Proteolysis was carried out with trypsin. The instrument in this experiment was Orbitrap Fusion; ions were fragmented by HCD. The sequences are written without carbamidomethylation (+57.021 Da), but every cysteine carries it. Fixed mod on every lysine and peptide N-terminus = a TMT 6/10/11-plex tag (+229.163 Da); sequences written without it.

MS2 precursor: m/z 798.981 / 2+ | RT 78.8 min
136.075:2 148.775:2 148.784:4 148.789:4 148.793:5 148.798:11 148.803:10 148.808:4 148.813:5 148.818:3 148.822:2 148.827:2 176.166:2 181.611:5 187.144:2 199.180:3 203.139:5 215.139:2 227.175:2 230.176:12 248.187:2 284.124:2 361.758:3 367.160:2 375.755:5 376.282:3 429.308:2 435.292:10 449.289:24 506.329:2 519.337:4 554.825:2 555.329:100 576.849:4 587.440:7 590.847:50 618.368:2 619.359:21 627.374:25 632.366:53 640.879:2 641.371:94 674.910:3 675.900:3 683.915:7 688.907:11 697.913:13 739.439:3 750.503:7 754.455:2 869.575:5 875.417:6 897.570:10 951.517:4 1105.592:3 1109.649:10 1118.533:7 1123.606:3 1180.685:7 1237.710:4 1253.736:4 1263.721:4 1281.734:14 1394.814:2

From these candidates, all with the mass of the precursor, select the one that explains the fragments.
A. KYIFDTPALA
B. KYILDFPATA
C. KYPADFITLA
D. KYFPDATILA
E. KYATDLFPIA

It's D: KYFPDATILA.

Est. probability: 0.99
What each peak is: b5²⁺ = 555.329, b7²⁺ = 641.371, b7-H2O²⁺ = 632.366, b6²⁺ = 590.847, b7 = 1281.734, b8²⁺ = 697.913, b8-H2O²⁺ = 688.907, b3 = 897.570, b5 = 1109.649, b6 = 1180.685, b2 = 750.503, y2 = 203.139, a3 = 869.575, b7-H2O = 1263.721, a7 = 1253.736, b9²⁺ = 754.455, imm(Y) = 136.075, int. TI-CO = 187.144, int. TI = 215.139, int. PDA = 284.124, b8 = 1394.814